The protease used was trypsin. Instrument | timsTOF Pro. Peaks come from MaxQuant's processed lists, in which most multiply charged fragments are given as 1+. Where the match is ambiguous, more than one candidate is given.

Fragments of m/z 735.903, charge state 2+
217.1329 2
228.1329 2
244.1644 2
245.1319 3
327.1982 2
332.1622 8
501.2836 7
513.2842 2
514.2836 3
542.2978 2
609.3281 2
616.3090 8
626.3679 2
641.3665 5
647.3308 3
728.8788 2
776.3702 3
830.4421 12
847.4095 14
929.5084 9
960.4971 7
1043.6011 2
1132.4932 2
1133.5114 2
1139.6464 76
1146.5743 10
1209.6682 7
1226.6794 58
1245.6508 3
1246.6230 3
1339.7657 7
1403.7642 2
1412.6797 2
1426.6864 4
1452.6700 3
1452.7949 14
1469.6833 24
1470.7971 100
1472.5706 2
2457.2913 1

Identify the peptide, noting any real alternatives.
MLSPLVK(hib)DWAPK
Match confidence: 90%

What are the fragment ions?
mz,ion
217.1329,a2
244.1644,y2
245.1319,b2
332.1622,b3
501.2836,y4
513.2842,y8-NH3^2
542.2978,b5
616.3090,y5
641.3665,b6
830.4421,y6
929.5084,y7
1139.6464,y9
1226.6794,y10
1339.7657,y11
1470.7971,prec